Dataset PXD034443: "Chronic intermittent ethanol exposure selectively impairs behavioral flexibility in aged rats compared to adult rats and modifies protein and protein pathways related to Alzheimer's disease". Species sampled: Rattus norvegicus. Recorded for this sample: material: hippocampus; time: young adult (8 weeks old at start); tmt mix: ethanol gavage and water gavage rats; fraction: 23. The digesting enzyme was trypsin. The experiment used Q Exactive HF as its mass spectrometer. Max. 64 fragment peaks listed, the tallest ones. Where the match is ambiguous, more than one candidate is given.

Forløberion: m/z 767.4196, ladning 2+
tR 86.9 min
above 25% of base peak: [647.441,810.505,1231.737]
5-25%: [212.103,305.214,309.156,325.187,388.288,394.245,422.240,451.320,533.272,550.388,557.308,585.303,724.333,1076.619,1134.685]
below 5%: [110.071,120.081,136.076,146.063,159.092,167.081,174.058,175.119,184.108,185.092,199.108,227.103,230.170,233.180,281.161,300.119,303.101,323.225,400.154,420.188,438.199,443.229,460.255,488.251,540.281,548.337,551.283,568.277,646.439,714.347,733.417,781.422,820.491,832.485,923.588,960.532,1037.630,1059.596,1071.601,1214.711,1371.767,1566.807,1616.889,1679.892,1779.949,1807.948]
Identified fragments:
| m/z | ion |
|---|---|
| 451.32 | y1 +K[TMTpro] |
| 550.39 | y2 +V |
| 647.44 | y3 +P |
| 810.51 | y4 +Y |
| 923.59 | y5 +L |
| 1037.63 | y6 +N |
| 1134.69 | y7 +P |
| 1231.74 | y8 +P |
| 174.06 | b1 +[Acetyl]-M |
| 303.10 | b2 +E |
| 400.15 | b3 +P |
| 724.33 | b6 +PNL |
| 1214.71 | y8-NH3 |
| 146.06 | a1 |
| 184.11 | int(PN-CO) |
| 199.11 | int(EP-CO) |
| 212.10 | int(PN) |
| 227.10 | int(EP) |
| 309.16 | int(PPN) |
| 325.19 | int(PNL) |
| 422.24 | int(PPNL) |
| 438.20 | int(EPPN) |
| 488.25 | int(PNLY) |
| 585.30 | int(PPNLY) |
| 136.08 | imm. Y |
| 305.21 | cleaved tag |
Peptide candidates: {"[Acetyl]-MEPPNLYPVK[TMTpro]": 0.99}
Monoisotopic mass: 1532.8233 Da; Mass error: +0.9 ppm; Backbone bonds with an ion: 9 of 9; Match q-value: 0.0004; Protein: Desumoylating isopeptidase 1 (Desi1, Q4KM30); Organism: Rattus norvegicus; Precursor neutral mass: 1532.825 Da; Order not shown by the fragments: none